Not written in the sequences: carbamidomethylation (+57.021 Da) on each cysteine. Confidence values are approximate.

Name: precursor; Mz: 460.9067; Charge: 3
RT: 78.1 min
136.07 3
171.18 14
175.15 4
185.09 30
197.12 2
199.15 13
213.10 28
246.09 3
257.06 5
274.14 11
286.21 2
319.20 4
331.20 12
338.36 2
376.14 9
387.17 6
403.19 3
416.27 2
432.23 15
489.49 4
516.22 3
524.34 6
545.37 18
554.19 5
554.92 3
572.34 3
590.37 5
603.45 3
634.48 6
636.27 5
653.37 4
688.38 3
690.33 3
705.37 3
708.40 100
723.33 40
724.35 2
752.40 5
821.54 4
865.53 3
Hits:
#1 LCELIVEHPDR | 99%
Mods: only the fixed ones; Chemical formula: C59H97N17O19S; Calculated mass: 1379.6867 Da; Error: +8.3 ppm; Intensity explained: 19%; Cleavages seen: 9 of 10; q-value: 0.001; Measured neutral mass: 1379.698 Da; Order not fixed by the main ion series: P9-D10
Explained peaks:
175.15 y1
274.14 b2
387.17 y3
403.19 b3
516.22 b4
524.34 y4
545.37 y9-H2O++
634.48 y10++
636.27 y5-NH3
653.37 y5
752.40 y6
865.53 y7

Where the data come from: The biological source of the sample is Leishmania donovani. Deep proteome profiling of Leishmania donovani HU3 promastigotes used for proteogenomic re-annotation of the genome, including new protein-coding genes, N-terminal extensions and post-translational modifications. A single cultured sample was digested by different procedures (S-Trap or in-gel, trypsin or chymotrypsin) and analysed by LC-MS/MS; there are no experimental groups. Recorded for this sample: strain: HU3; material: promastigote cells; time: mid-logarithmic growth phase; medium: RPMI with 10% fetal bovine serum and hemin. Proteolysis: trypsin. Tandem mass spectra were obtained on LTQ Orbitrap Velos. The fragment scans are low resolution (about ±0.5 m/z).